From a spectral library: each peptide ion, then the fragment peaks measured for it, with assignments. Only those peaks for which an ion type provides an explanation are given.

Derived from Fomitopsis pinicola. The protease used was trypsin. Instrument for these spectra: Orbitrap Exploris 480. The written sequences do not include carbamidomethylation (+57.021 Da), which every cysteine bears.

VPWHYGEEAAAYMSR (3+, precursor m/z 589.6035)
	136.075 <84.9> Imm-Y
	175.119 <29.6> y1
	197.129 <15.1> b2
	262.153 <15.5> y2
	393.192 <44.6> y3
	421.196 <20.1> internal-PWH
	499.725 <15.9> b8(2+)
	556.255 <93.5> y4
	627.292 <100.0> y5
	698.326 <54.9> y6
	769.368 <29.5> y7
	998.443 <22.9> b8
	1069.467 <23.4> b9
	1247.546 <26.4> y11
Est. probability: 99%

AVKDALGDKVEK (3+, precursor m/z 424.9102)
	129.102 <100.0> y1-18
	130.086 <27.1> y1-17
	143.118 <50.0> a2
	147.113 <39.1> y1
	171.113 <14.5> b2
	258.146 <7.8> y2-18
	375.228 <7.3> y3
	485.268 <8.2> b5
	551.807 <20.8> y10(2+)
	675.366 <23.2> y6
	788.451 <7.6> y7
	974.514 <10.6> y9
Est. probability: 99%